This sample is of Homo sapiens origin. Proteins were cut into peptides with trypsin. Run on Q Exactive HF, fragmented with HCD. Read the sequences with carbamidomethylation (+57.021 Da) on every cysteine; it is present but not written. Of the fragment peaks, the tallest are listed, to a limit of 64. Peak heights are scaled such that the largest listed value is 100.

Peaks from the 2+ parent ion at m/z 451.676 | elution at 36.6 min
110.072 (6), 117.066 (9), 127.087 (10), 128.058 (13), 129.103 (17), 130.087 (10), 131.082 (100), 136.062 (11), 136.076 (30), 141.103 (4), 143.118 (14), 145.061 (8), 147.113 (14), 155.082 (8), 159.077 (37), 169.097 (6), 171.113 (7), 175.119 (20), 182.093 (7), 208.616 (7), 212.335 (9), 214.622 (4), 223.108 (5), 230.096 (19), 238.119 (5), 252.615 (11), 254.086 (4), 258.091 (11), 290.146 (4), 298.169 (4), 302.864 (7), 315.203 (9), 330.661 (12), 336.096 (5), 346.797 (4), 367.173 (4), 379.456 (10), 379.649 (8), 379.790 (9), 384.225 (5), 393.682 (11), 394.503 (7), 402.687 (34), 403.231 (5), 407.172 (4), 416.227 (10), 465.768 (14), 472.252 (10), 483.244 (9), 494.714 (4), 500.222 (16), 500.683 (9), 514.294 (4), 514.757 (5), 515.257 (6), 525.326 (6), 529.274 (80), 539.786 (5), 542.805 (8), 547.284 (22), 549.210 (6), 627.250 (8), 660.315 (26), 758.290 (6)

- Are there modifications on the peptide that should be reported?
  Yes. To report: phosphorylation on S5.

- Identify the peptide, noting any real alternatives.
  GSMGS[Phospho]LDR
Estimated probability: 99%

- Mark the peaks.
  529.274 is y5-H3PO4, 402.687 is precursor-H3PO4++, 660.315 is y6-H3PO4, 175.119 is y1, 330.661 is y6-H3PO4++, 258.091 is b3-H2O, 472.252 is y4-H3PO4, 117.066 is a2, 379.649 is y6++, 145.061 is b2, 627.250 is y5, 758.290 is y6, 403.231 is y3, 290.146 is y2

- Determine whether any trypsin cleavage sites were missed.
  No, none.

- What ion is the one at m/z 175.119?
  At m/z 175.119: y1, corresponding to the last residue (R), charge 1+.

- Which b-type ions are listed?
  b2.